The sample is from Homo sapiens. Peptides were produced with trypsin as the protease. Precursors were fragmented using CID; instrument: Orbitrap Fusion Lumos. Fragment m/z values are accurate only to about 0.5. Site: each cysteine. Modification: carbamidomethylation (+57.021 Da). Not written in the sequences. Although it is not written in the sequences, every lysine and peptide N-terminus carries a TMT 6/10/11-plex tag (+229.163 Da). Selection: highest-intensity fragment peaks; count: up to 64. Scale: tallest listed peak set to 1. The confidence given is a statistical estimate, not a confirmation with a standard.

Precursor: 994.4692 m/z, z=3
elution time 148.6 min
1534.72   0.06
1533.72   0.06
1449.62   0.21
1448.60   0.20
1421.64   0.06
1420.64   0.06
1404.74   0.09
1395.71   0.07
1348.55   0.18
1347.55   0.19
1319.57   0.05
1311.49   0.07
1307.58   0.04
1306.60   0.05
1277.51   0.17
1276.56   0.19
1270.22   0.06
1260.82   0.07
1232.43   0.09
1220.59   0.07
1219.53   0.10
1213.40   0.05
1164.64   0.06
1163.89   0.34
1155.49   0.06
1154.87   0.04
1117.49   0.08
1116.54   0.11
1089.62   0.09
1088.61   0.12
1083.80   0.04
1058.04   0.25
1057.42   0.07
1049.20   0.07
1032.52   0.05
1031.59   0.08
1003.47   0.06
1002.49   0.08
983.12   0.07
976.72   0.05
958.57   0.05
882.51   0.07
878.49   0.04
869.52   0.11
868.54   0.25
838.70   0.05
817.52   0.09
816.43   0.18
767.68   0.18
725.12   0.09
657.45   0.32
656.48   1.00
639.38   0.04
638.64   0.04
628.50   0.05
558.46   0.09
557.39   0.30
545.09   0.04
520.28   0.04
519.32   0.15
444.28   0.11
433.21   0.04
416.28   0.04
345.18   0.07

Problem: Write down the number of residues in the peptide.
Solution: A total of 24 residues.

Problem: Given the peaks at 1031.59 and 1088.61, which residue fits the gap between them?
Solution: The observed gap, 57.02, agrees with the residue mass of glycine (G), 57.02.

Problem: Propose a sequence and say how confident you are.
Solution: DVLVPDYGMSNLTACNWCHGTSVR (very high, 99%)

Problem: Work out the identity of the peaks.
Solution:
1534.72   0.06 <b12 M+1>
1533.72   0.06 <b12>
1449.62   0.21 <y12 M+1>
1448.60   0.20 <y12>
1421.64   0.06 <b11 M+1>
1420.64   0.06 <b11>
1404.74   0.09 <?>
1395.71   0.07 <?>
1348.55   0.18 <y11 M+1>
1347.55   0.19 <y11>
1319.57   0.05 <?>
1311.49   0.07 <?>
1307.58   0.04 <b10 M+1>
1306.60   0.05 <b10>
1277.51   0.17 <y10 M+1>
1276.56   0.19 <y10>
1270.22   0.06 <?>
1260.82   0.07 <?>
1232.43   0.09 <b19++>
1220.59   0.07 <b9 M+1>
1219.53   0.10 <b9>
1213.40   0.05 <?>
1164.64   0.06 <?>
1163.89   0.34 <b18++ or y20++>
1155.49   0.06 <?>
1154.87   0.04 <?>
1117.49   0.08 <y9 M+1>
1116.54   0.11 <y9>
1089.62   0.09 <b8 M+1>
1088.61   0.12 <b8>
1083.80   0.04 <?>
1058.04   0.25 <?>
1057.42   0.07 <y18++>
1049.20   0.07 <?>
1032.52   0.05 <b7 M+1>
1031.59   0.08 <b7>
1003.47   0.06 <y8 M+1>
1002.49   0.08 <y8>
983.12   0.07 <?>
976.72   0.05 <?>
958.57   0.05 <?>
882.51   0.07 <?>
878.49   0.04 <?>
869.52   0.11 <b6 M+1>
868.54   0.25 <b6>
838.70   0.05 <y14++>
817.52   0.09 <y7 M+1>
816.43   0.18 <y7>
767.68   0.18 <b12++>
725.12   0.09 <y12++>
657.45   0.32 <b4 M+1>
656.48   1.00 <b4>
639.38   0.04 <?>
638.64   0.04 <?>
628.50   0.05 <?>
558.46   0.09 <b3 M+1>
557.39   0.30 <b3>
545.09   0.04 <?>
520.28   0.04 <y5 M+1>
519.32   0.15 <y5>
444.28   0.11 <b2>
433.21   0.04 <?>
416.28   0.04 <a2>
345.18   0.07 <b1>

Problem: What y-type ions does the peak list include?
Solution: y5, y7, y8, y9, y10, y11, y12, y14 and y18.

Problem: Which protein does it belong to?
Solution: Deubiquitinating protein VCPIP1 (VCPIP1, Q96JH7), residues 524 to 547.

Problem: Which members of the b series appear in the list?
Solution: b1, b2, b3, b4, b6, b7, b8, b9, b10, b11, b12 and b19.

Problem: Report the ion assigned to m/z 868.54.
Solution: At m/z 868.54 the ion is b6, which denotes the first 6 residues (DVLVPD), charge 1+.